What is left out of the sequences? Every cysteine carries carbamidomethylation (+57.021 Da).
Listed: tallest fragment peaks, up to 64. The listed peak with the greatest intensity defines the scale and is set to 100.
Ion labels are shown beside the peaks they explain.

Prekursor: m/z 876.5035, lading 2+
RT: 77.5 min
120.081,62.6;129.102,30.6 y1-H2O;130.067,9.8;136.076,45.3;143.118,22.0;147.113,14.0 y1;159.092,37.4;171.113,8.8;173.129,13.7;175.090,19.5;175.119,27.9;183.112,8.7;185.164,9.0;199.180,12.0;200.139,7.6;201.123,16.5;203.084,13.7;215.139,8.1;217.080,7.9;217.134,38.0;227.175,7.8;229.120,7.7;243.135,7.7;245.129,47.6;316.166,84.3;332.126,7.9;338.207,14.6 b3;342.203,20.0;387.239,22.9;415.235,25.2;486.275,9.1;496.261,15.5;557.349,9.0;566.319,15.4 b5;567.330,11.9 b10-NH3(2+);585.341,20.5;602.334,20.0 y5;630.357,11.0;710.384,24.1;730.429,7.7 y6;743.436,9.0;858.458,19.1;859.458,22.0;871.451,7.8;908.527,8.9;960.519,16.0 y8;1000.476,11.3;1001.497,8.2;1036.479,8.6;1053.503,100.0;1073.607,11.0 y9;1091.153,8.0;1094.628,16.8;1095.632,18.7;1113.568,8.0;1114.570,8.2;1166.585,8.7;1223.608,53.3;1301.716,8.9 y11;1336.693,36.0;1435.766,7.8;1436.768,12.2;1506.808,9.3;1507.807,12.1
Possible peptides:
1) (pyro)-QILLDLLTEKPMNLK, 0.90
Modifications: cyclisation to pyroglutamate on the N-terminus | Calculated mass: 1750.9903 Da | Share of listed intensity explained: 12% | Observed mass: 1750.992 Da

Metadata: Sample details: organism: Metallosphaera javensis; material: whole cells; treatment: none (host monoculture). Proteolysis: trypsin. Acquired on Orbitrap Exploris 480 with HCD.